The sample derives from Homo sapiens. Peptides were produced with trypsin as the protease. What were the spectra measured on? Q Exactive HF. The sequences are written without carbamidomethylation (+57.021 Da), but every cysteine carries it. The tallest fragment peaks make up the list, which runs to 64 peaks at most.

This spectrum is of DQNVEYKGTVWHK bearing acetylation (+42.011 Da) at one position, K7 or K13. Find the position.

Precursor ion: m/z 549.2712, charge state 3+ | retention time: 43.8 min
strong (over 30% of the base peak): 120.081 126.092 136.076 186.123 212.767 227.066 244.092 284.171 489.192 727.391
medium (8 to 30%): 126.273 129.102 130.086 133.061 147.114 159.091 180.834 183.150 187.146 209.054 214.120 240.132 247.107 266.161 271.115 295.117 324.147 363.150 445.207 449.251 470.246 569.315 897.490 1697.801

There is a fit between y2 at 284.171, y3 at 470.246 and y6 at 727.391 and K7, and none between y2 at 284.171, y3 at 470.246 and y6 at 727.391 and K13. Answer: K7 (DQNVEYK(+42.01)GTVWHK).

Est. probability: 0.99
Identified fragments: 147.114 is y1 +K, 284.171 is y2 +H, 470.246 is y3 +W, 569.315 is y4 +V, 727.391 is y6 +GT, 897.490 is y7 +K(+42.01), 449.251 is y7++, 244.092 is b2 +DQ, 129.102 is y1-H2O, 130.086 is y1-NH3, 266.161 is y2-H2O, 227.066 is b2-NH3, 126.092 is imm K(ac)-NH3, 136.076 is imm Y, 159.091 is imm W